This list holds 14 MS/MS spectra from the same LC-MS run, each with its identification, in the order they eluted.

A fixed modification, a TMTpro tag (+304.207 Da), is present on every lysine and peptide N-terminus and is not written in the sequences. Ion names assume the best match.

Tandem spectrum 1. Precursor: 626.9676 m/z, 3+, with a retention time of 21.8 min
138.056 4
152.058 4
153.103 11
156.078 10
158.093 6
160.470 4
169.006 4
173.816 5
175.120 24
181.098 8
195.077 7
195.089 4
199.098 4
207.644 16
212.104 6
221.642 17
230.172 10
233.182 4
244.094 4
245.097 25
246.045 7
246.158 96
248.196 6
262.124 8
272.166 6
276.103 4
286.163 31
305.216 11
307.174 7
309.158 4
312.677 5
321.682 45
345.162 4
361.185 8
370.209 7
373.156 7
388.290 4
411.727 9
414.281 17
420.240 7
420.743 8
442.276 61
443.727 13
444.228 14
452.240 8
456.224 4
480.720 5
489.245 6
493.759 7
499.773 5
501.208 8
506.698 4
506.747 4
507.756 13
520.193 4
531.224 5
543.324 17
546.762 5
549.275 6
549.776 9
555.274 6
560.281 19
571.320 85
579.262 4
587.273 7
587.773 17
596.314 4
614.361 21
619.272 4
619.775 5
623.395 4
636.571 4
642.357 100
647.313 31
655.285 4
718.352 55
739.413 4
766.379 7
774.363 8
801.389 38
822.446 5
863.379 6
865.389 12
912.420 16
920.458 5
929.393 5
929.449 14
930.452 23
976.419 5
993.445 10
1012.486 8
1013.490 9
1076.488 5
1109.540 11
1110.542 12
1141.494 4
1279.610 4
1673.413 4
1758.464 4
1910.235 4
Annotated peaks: y1 +R at 175.120, y2 +A at 246.158, y3 +D at 361.185, y3++ at 181.098, y4 +Q at 489.245, y5 +A at 560.281, y6 +S at 647.313, y7 +A at 718.352, y8 +M[+15.9949] at 865.389, y9 +Q at 993.445, y11++ +PM[+15.9949] at 619.272, b1 +H at 442.276, b1++ at 221.642, b2 +E at 571.320, b2++ at 286.163, b3 +A at 642.357, b3++ at 321.682, b4 +P at 739.413, b4++ at 370.209, b5++ +M[+15.9949] at 443.727, b6++ +Q at 507.756, y1-NH3 at 158.093, y8-CH4SO at 801.389, y9-CH4SO at 929.449, y9-NH3 at 976.419, y10-CH4SO at 1076.488, y11-CH4SO++ at 587.273, b3-H2O++ at 312.677, b5-CH4SO at 822.446, a1 at 414.281, a2 at 543.324, a3 at 614.361, int. QD at 244.094, int. PM[+15.9949] at 245.097, int. M[+15.9949]Q at 276.103, int. PM[+15.9949]Q at 373.156, int. PM[+15.9949]QM[+15.9949] at 520.193, whole tag at 305.216, b5++ iso1 at 444.228, y11++ iso1 at 619.775
Sequence: HEAPM[+15.9949]QM[+15.9949]ASAQDAR, 99%
Mods: oxidation on M5 and oxidation on M7
Formula: C69[13C]7H124N22[15N]2O27S2
Calculated mass: 1877.8685 Da
Neutral mass: 1877.881 Da
Stretches of unproven order: none

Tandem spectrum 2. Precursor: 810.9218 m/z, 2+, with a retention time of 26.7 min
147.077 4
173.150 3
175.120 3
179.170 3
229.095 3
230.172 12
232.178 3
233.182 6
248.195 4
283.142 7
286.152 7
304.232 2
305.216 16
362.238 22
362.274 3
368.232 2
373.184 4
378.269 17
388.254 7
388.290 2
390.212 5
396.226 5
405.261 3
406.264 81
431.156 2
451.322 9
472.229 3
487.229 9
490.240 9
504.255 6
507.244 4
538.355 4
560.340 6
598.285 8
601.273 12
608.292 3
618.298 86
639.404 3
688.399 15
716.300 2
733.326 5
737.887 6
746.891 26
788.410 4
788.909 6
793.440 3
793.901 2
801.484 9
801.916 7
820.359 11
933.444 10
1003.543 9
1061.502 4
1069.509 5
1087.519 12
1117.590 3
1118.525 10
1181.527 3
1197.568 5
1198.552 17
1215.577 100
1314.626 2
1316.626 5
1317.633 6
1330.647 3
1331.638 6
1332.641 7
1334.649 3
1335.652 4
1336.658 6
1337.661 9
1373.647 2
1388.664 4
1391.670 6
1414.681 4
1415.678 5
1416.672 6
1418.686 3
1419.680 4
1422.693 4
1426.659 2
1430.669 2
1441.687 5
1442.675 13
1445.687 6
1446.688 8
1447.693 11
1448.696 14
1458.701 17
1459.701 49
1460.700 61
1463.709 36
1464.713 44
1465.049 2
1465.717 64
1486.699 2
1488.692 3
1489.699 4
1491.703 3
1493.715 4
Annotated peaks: y1 +Q at 147.077, y3 +SR at 390.212, y4 +N at 504.255, y5 +N at 618.298, y6 +D at 733.326, y7 +S at 820.359, y8 +L at 933.444, y9 +Q at 1061.502, y10 +G at 1118.525, y11 +P at 1215.577, y11++ at 608.292, b1 +T at 406.264, b3 +PG at 560.340, b4 +Q at 688.399, b5 +L at 801.484, b7 +SD at 1003.543, b8 +N at 1117.590, b11++ +NSR at 737.887, y2-NH3 at 286.152, y3-NH3 at 373.184, y4-NH3 at 487.229, y5-NH3 at 601.273, y6-NH3 at 716.300, y11-H2O at 1197.568, y11-NH3 at 1198.552, a1 at 378.269, precursor-H2O++ at 801.916, int. NN at 229.095, int. PGQ at 283.142, int. PGQL at 396.226, int. SDNN at 431.156, int. NNSR at 472.229, int. PGQLSD at 598.285, whole tag at 305.216
Sequence: TPGQLSDNNSRQ, 99%
Mods: only the fixed ones
Formula: C59[13C]7H110N20[15N]2O25
Calculated mass: 1619.8188 Da
Neutral mass: 1619.829 Da
Stretches of unproven order: S10-R11

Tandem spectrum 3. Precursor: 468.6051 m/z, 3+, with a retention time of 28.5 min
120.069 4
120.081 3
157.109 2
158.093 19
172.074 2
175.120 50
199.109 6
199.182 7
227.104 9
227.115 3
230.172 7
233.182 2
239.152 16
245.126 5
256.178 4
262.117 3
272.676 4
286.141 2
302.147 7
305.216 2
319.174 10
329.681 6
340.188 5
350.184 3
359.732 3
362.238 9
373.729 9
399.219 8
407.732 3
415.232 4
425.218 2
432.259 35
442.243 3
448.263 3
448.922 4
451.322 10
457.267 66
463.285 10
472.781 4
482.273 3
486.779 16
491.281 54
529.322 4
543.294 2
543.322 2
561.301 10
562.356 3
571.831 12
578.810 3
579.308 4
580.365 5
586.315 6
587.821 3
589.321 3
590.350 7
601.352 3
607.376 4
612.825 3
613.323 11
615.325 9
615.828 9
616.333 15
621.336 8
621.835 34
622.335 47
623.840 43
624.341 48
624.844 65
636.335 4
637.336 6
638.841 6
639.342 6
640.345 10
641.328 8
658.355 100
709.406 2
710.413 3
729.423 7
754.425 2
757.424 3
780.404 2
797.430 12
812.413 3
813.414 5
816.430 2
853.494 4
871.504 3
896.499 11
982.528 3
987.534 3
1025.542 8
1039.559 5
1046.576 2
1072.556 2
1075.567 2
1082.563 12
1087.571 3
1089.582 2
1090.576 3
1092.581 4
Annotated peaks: y1 +R at 175.120, y3 +GS at 319.174, y4 +L at 432.259, y5 +E at 561.301, y6 +P at 658.355, y6++ at 329.681, y7++ +R at 407.732, y8++ +V at 457.267, b1 +G at 362.238, b2 +E at 491.281, b3 +V at 590.350, b4++ +R at 373.729, b6++ +PE at 486.779, b7++ +L at 543.322, b8++ +G at 571.831, y1-H2O at 157.109, y1-NH3 at 158.093, y2-NH3 at 245.126, y3-NH3 at 302.147, y4-NH3 at 415.232, y5-H2O at 543.294, y6-H2O at 640.345, y6-NH3 at 641.328, y7-NH3 at 797.430, y7-NH3++ at 399.219, y8-NH3 at 896.499, y8-H2O++ at 448.263, y9-NH3 at 1025.542, b4-NH3 at 729.423, a2 at 463.285, a3 at 562.356, int. PE-CO at 199.109, int. PE at 227.104, int. VR at 256.178, int. PEL at 340.188, int. EVRP at 482.273, whole tag at 305.216
Sequence: GEVRPELGSR, 99%
Mods: only the fixed ones
Formula: C53[13C]7H103N17[15N]2O19
Calculated mass: 1402.7853 Da
Neutral mass: 1402.793 Da
Stretches of unproven order: none

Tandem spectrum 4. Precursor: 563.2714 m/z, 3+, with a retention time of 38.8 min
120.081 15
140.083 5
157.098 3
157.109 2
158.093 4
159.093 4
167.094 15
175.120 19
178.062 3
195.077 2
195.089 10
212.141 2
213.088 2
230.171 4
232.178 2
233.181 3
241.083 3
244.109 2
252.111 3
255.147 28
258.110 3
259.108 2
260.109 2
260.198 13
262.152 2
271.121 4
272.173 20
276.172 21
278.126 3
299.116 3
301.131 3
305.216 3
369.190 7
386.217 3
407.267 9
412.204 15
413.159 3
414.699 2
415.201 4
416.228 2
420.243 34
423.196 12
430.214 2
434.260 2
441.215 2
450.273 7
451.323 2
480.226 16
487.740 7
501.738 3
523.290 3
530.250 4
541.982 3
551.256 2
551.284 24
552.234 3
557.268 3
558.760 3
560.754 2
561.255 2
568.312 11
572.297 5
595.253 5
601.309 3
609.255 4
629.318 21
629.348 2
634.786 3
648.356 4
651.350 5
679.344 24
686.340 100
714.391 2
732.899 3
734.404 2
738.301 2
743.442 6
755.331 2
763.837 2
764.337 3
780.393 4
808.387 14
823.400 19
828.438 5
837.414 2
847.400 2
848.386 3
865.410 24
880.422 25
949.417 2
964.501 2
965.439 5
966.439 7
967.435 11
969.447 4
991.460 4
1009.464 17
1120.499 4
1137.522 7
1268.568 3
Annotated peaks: y1 +R at 175.120, y2 +P at 272.173, y3 +N at 386.217, y4 +W at 572.297, y5 +G at 629.318, y6 +G at 686.340, y7 +H at 823.400, y7++ at 412.204, y8 +G at 880.422, y9 +E at 1009.464, y10 +Q at 1137.522, y11 +M at 1268.568, y11++ at 634.786, b1 +D at 420.243, b2 +M at 551.284, b3 +Q at 679.344, b4 +E at 808.387, b5 +G at 865.410, b6++ +H at 501.738, b7++ +G at 530.250, b8++ +G at 558.760, y1-H2O at 157.109, y1-NH3 at 158.093, y2-NH3 at 255.147, y3-NH3 at 369.190, y9-H2O at 991.460, y10-NH3 at 1120.499, y10-NH3++ at 560.754, b5-H2O at 847.400, b5-NH3 at 848.386, a2 at 523.290, a3 at 651.350, a4 at 780.393, a5 at 837.414, precursor-H2O+++ at 557.268, int. GH-CO at 167.094, int. GH at 195.089, int. GW at 244.109, int. GHG at 252.111, int. QE at 258.110, int. MQ at 260.109, int. WN at 301.131, imm W at 159.093, whole tag at 305.216, y10-NH3++ iso1 at 561.255
Sequence: DMQEGHGGWNPR, 99%
Mods: only the fixed ones
Formula: C65[13C]7H107N21[15N]2O22S
Calculated mass: 1686.7857 Da
Neutral mass: 1686.792 Da
Stretches of unproven order: none

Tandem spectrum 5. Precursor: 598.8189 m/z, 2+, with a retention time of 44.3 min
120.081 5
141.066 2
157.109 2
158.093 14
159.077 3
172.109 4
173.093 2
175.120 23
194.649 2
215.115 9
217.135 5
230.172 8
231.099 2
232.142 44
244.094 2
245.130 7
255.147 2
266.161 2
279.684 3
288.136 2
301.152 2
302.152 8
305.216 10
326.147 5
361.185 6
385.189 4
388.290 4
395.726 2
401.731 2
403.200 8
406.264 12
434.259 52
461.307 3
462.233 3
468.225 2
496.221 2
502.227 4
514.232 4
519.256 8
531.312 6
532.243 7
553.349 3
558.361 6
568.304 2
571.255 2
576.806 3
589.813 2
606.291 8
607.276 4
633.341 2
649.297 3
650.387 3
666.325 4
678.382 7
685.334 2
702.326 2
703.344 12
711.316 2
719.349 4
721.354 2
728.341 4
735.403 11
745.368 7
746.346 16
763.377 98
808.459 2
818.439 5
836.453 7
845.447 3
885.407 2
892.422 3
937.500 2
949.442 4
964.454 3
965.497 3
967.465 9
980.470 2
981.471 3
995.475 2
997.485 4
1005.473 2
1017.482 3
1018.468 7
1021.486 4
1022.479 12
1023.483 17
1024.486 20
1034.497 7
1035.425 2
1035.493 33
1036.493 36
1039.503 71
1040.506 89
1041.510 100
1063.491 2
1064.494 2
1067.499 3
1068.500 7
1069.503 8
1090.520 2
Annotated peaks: y1 +R at 175.120, y2 +G at 232.142, y3 +E at 361.185, y4 +T at 462.233, y5 +G at 519.256, y6 +F at 666.325, y7 +P at 763.377, b1 +E at 434.259, b2 +P at 531.312, b3 +F at 678.382, b4 +G at 735.403, b5 +T at 836.453, b6 +E at 965.497, y1-H2O at 157.109, y1-NH3 at 158.093, y2-NH3 at 215.115, y5-NH3 at 502.227, y6-NH3 at 649.297, y7-H2O at 745.368, y7-NH3 at 746.346, b5-H2O at 818.439, a1 at 406.264, a3 at 650.387, a5 at 808.459, a6 at 937.500, precursor-H2O++ at 589.813, int. PFG at 302.152, int. PFGT at 403.200, int. PFGTE at 532.243, imm F at 120.081, whole tag at 305.216
Sequence: EPFGTEGR, 99%
Mods: only the fixed ones
Formula: C46[13C]7H82N12[15N]2O17
Calculated mass: 1195.6158 Da
Neutral mass: 1195.623 Da
Stretches of unproven order: none

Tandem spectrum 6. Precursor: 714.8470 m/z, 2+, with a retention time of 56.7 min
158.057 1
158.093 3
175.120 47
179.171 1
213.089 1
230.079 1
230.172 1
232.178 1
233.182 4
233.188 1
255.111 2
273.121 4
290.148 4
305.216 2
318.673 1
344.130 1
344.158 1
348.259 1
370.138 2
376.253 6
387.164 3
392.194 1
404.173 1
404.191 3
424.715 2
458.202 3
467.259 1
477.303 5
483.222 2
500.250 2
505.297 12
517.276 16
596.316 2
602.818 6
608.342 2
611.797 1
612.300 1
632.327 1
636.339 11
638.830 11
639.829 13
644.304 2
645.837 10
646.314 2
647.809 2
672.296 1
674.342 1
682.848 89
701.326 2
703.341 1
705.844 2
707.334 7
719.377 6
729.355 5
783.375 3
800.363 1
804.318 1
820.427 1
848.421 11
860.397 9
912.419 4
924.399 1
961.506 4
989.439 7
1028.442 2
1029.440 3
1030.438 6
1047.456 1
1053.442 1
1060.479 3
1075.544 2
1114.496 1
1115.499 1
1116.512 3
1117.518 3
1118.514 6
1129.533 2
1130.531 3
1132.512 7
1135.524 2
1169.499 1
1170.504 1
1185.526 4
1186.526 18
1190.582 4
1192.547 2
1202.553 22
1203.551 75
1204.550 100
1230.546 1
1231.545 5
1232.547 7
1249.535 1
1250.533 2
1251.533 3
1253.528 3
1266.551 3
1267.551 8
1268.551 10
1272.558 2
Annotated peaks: y1 +R at 175.120, y2 +D at 290.148, y3 +N at 404.191, y4 +L at 517.276, y5 +E at 646.314, y7 +MM[+15.9949] at 924.399, y8 +E at 1053.442, b1 +A at 376.253, b2 +E at 505.297, b3 +M at 636.339, b4 +M[+15.9949] at 783.375, b5 +E at 912.419, y1-NH3 at 158.093, y2-NH3 at 273.121, y3-NH3 at 387.164, y4-NH3 at 500.250, y6-CH4SO at 729.355, y7-CH4SO at 860.397, y8-CH4SO at 989.439, b4-CH4SO at 719.377, b5-CH4SO at 848.421, b6-CH4SO at 961.506, b7-CH4SO at 1075.544, b8-CH4SO at 1190.582, a1 at 348.259, a2 at 477.303, a3 at 608.342, precursor-CH4SO++ at 682.848, precursor-H2O++ at 705.844, whole tag at 305.216
Sequence: AEMM[+15.9949]ELNDR, 98%
Mods: oxidation on M4
Formula: C51[13C]7H98N14[15N]2O21S2
Calculated mass: 1427.6709 Da
Neutral mass: 1427.679 Da
Stretches of unproven order: none

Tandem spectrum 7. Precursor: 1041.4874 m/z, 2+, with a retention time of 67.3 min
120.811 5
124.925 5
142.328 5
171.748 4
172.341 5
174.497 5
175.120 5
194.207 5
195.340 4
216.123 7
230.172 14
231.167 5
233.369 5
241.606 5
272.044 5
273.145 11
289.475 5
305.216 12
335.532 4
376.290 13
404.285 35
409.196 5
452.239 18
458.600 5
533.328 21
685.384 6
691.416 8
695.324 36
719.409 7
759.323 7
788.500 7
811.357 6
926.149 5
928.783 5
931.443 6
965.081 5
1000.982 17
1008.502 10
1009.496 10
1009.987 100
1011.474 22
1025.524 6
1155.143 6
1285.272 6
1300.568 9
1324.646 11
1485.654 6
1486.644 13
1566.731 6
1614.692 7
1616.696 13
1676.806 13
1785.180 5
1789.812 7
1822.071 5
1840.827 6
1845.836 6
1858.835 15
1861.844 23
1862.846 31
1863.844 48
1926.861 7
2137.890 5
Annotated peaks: y1 +R at 175.120, y6 at 759.323, b1 +V at 404.285, b2 +E at 533.328, b3 +W at 719.409, b6 +SSD at 1008.502, b11 at 1566.731, y4-CH4SO at 452.239, y6-CH4SO at 695.324, y14-CH4SO at 1614.692, a1 at 376.290, a3 at 691.416, whole tag at 305.216
Sequence: VEWSSDTVDNEHM[+15.9949]GR, 99%
Mods: oxidation on M13
Formula: C80[13C]7H133N23[15N]2O32S
Calculated mass: 2080.9445 Da
Neutral mass: 2080.960 Da
Stretches of unproven order: S4-D6, T7-D9, N10-E11, H12-G14

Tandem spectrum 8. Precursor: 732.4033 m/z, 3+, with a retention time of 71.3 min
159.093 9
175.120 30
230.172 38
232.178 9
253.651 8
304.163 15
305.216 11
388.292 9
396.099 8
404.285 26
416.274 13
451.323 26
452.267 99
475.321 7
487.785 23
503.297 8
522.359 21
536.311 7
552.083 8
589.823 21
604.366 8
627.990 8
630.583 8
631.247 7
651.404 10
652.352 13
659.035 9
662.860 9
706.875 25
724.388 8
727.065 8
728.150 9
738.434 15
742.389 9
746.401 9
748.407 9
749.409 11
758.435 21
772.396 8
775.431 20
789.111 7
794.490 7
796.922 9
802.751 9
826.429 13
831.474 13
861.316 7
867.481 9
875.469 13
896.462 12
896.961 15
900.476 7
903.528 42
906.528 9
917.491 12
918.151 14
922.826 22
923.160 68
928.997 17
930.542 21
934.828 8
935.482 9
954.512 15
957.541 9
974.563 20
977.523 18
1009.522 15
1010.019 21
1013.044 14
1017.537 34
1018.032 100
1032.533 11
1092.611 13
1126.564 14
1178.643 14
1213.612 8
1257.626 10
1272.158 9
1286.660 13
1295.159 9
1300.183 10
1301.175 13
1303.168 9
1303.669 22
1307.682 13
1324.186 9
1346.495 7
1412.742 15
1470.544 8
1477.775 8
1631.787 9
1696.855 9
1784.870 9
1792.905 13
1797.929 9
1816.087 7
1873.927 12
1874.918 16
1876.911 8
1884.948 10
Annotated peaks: y1 +R at 175.120, y2 +E at 304.163, y7 at 1178.643, y7++ at 589.823, y8 +E at 1307.682, y13++ at 896.462, b1 +V at 404.285, b2 +A at 475.321, b3 +E at 604.366, b5 +NG at 775.431, y5-NH3 at 977.523, whole tag at 305.216, y13++ iso1 at 896.961
Sequence: VAENGLESPEKEER, 90%
Mods: only the fixed ones
Formula: C81[13C]14H157N21[15N]4O33
Calculated mass: 2194.1727 Da
Neutral mass: 2194.188 Da
Stretches of unproven order: N4-G5, S8-E12

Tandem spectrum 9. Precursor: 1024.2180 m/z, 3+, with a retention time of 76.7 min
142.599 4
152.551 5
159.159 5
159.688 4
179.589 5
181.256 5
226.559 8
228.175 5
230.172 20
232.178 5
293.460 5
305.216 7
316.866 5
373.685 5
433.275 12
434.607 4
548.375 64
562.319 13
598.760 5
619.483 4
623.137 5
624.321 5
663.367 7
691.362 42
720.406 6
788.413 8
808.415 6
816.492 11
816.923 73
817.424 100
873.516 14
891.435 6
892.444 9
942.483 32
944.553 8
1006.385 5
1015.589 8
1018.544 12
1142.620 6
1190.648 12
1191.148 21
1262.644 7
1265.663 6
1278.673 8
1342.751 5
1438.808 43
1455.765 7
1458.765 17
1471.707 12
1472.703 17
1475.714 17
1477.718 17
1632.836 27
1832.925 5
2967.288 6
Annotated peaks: y2 +PK at 548.375, y5 +PGN at 816.492, y6 +G at 873.516, y7 +A at 944.553, y8 +A at 1015.589, y13 at 1438.808, y22++ at 1190.648, b1 +Q at 433.275, b2 +E at 562.319, b3 +E at 691.362, b4 +P at 788.413, b12 at 1632.836, b12++ at 816.923, b12-NH3++ at 808.415, a3 at 663.367, precursor-NH3+++ at 1018.544, whole tag at 305.216, b12++ iso1 at 817.424, y22++ iso1 at 1191.148
Sequence: QEEPPPGPQRPDPPASAAAGPGNPK, 90%
Mods: only the fixed ones
Formula: C122[13C]14H214N34[15N]4O42
Calculated mass: 3069.6129 Da
Neutral mass: 3069.632 Da
Stretches of unproven order: P5-D12, P13-A17, P21-N23, P24-K25

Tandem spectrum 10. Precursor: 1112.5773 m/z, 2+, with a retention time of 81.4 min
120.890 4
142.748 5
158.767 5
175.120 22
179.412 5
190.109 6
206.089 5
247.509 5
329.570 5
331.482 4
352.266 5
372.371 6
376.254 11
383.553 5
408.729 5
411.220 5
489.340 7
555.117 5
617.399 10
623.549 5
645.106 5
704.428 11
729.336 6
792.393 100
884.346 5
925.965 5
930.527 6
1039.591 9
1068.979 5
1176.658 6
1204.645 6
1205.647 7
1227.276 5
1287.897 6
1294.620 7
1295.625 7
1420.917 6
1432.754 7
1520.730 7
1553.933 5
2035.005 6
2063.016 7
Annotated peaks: y1 +R at 175.120, y6 at 792.393, y10 at 1294.620, y12 +PE at 1520.730, b1 +A at 376.254, b2 +L at 489.340, b3 +Q at 617.399, b4 +S at 704.428, b6 +PE at 930.527, b8 +HH at 1204.645, b10 +ID at 1432.754, a8 at 1176.658, int. PEHHID at 729.336, b8 iso1 at 1205.647, y10 iso1 at 1295.625
Sequence: ALQSPEHHIDPIYEDR, 99%
Mods: only the fixed ones
Formula: C92[13C]7H151N25[15N]2O31
Calculated mass: 2223.1245 Da
Neutral mass: 2223.140 Da
Stretches of unproven order: P5-E6, I9-D10, P11-D15

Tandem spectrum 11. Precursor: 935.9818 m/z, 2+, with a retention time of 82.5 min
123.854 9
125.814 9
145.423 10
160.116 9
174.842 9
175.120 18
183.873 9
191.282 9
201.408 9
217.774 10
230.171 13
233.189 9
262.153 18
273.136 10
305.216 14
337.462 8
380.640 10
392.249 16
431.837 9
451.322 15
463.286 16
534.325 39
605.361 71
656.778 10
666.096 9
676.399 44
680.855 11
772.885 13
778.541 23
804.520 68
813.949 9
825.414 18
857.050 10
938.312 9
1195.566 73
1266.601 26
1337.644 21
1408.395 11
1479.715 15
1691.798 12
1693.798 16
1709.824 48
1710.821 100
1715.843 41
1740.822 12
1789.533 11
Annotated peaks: y1 +R at 175.120, y2 +S at 262.153, y7 at 825.414, y11 at 1195.566, y12 +A at 1266.601, y13 +A at 1337.644, y15 +AA at 1479.715, b1 +S at 392.249, b2 +A at 463.286, b3 +A at 534.325, b4 +A at 605.361, b5 +A at 676.399, whole tag at 305.216
Sequence: SAAAAPGSEVSFTESR, 99%
Mods: only the fixed ones
Formula: C73[13C]7H128N20[15N]2O29
Calculated mass: 1869.9393 Da
Neutral mass: 1869.949 Da
Stretches of unproven order: P6-E9, V10-E14

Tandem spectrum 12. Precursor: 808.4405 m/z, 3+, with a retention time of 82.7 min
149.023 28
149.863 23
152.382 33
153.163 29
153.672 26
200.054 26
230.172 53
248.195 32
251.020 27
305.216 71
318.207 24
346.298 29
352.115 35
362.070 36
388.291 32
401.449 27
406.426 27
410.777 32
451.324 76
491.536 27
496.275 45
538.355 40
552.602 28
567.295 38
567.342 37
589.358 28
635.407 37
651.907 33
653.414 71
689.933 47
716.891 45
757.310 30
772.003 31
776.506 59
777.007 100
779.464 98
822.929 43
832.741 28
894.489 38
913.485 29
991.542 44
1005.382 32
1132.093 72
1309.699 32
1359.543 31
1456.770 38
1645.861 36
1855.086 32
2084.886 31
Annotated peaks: y1 +K at 451.324, y2 +S at 538.355, y3 +P at 635.407, y3++ at 318.207, y5 +GS at 779.464, y6 +D at 894.489, y7 +P at 991.542, y7++ at 496.275, b7++ at 567.295, b10++ +VLS at 716.891, b12++ +PD at 822.929, whole tag at 305.216
Sequence: SPERTEEVLSPDGSPSK, 90%
Mods: only the fixed ones
Formula: C91[13C]14H173N23[15N]4O37
Calculated mass: 2422.2837 Da
Neutral mass: 2422.300 Da
Stretches of unproven order: S1-E7, V8-S10, G13-S14

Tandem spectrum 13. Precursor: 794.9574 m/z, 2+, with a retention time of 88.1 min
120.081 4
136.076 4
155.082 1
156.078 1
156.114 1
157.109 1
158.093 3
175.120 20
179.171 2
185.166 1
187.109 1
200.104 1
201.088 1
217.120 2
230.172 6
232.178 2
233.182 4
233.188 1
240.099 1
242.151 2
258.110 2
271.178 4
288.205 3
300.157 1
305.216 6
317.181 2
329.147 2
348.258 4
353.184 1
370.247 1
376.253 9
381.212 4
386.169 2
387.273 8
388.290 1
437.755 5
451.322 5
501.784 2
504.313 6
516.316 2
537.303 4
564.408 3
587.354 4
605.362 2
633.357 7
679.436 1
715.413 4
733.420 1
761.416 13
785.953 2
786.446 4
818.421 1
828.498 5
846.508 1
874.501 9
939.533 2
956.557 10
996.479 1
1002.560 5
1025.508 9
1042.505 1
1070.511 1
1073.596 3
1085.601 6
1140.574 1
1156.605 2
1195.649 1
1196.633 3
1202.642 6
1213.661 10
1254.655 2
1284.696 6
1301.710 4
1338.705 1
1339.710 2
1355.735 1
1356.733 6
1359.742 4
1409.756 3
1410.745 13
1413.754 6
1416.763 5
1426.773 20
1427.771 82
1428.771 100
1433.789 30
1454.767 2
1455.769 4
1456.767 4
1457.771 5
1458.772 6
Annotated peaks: y1 +R at 175.120, y2 +L at 288.205, y3 +V at 387.273, y4 +E at 516.316, y5 +A at 587.354, y6 +Q at 715.413, y7 +L at 828.498, y8 +Q at 956.557, y9 +E at 1085.601, y10 +Q at 1213.661, b1 +A at 376.253, b2 +Q at 504.313, b3 +E at 633.357, b4 +Q at 761.416, b5 +L at 874.501, b6 +Q at 1002.560, b7 +A at 1073.596, b8 +E at 1202.642, b9 +V at 1301.710, y1-H2O at 157.109, y1-NH3 at 158.093, y2-NH3 at 271.178, y3-NH3 at 370.247, y8-NH3 at 939.533, y10-H2O at 1195.649, y10-NH3 at 1196.633, a1 at 348.258, a3 at 605.362, a4 at 733.420, a5 at 846.508, precursor-H2O++ at 785.953, precursor-NH3++ at 786.446, int. AEV at 300.157, int. QAE at 329.147, int. QEQ at 386.169, whole tag at 305.216
Sequence: AQEQLQAEVLR, 99%
Mods: only the fixed ones
Formula: C62[13C]7H118N18[15N]2O22
Calculated mass: 1587.8905 Da
Neutral mass: 1587.900 Da
Stretches of unproven order: none

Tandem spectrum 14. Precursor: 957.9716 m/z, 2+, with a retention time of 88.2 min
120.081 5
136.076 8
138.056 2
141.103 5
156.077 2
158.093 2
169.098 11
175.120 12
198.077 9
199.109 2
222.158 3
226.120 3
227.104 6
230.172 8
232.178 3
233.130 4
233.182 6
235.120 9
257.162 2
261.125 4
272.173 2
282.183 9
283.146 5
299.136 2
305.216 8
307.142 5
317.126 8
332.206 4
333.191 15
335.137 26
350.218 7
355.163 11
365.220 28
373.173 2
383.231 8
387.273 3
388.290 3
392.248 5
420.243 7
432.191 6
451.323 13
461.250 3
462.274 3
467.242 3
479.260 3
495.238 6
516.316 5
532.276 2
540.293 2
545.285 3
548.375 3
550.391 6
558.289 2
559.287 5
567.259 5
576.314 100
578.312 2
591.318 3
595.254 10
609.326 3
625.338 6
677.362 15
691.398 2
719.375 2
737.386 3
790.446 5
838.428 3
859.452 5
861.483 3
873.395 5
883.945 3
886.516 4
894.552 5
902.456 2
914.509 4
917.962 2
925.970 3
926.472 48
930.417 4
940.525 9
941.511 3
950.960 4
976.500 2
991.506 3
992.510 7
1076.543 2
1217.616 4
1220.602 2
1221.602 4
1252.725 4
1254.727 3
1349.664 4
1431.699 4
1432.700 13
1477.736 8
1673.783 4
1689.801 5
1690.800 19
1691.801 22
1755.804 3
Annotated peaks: y1 +R at 175.120, y3 +IV at 387.273, y4 +E at 516.316, y9 at 1076.543, y11 +GS at 1220.602, b1 +D at 420.243, y1-NH3 at 158.093, y2-NH3 at 257.162, y13-CH4SO at 1431.699, a1 at 392.248, precursor-CH4SO++ at 925.970, whole tag at 305.216, y11 iso1 at 1221.602
Sequence: DM[+15.9949]QGSTQAMEEIVR, 90%
Mods: oxidation on M2
Formula: C71[13C]7H132N20[15N]2O29S2
Calculated mass: 1913.9148 Da
Neutral mass: 1913.929 Da
Stretches of unproven order: M2-Q3, G4-S5, T6-E10, I12-V13

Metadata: Source species: Mus musculus. The study examines how protein solubility changes in the mouse hippocampus during aging, profiling soluble and insoluble protein fractions. Samples from different ages and fractions were labelled with 18-plex TMT, pooled, and fractionated by basic pH reverse phase chromatography, so each run holds all conditions. Hippocampal tissue fractions run on short gels, in-gel trypsin digestion, TMT18-plex labelling, pooled, basic pH RP fractionation, nano C18 90 min gradient LC-MS/MS on Orbitrap Exploris 480, data-dependent HCD. Experimental condition: run type: fraction series; material: hippocampus; fraction: 27. Digested with trypsin. Instrument = Orbitrap Exploris 480; fragmentation = HCD.